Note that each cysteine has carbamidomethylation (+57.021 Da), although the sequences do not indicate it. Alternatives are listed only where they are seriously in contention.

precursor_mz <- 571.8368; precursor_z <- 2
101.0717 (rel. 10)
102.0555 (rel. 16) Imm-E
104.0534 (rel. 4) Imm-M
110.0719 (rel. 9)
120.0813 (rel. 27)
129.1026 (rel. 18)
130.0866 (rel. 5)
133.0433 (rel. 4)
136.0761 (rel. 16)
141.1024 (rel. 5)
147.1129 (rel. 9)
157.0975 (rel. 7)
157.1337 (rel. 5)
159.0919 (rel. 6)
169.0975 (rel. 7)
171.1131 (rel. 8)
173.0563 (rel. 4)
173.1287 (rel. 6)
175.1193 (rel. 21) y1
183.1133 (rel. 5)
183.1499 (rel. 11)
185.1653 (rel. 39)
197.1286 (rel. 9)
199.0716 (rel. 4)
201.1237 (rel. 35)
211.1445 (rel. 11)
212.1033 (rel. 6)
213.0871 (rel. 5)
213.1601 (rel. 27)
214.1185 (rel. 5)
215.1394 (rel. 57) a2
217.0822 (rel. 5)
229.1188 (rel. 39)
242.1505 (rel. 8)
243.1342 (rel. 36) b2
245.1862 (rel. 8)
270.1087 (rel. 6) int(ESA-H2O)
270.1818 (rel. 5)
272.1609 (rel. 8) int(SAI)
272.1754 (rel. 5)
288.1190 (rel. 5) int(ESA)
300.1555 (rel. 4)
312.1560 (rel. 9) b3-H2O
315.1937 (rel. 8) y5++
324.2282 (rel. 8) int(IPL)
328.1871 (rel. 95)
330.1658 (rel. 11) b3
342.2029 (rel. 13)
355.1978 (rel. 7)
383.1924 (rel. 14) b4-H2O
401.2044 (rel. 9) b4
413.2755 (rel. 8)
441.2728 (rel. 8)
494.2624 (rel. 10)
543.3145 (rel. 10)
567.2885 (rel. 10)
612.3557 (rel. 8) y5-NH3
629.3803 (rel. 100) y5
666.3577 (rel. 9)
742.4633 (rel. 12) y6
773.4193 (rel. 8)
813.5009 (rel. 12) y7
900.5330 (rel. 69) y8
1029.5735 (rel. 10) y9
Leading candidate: LESAIPLLMR 99%
Formula: C51H91N13O14S
Matched intensity: 43%
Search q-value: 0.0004
Order taken from the database: P6-M9

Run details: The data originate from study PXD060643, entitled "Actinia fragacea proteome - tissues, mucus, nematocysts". Sampled organism(s): Actinia fragacea. The sample: extract: SDT buffer protein extract, trypsin digest. Peptides were generated by digestion with trypsin. Precursors were fragmented using HCD; instrument: Q Exactive HF.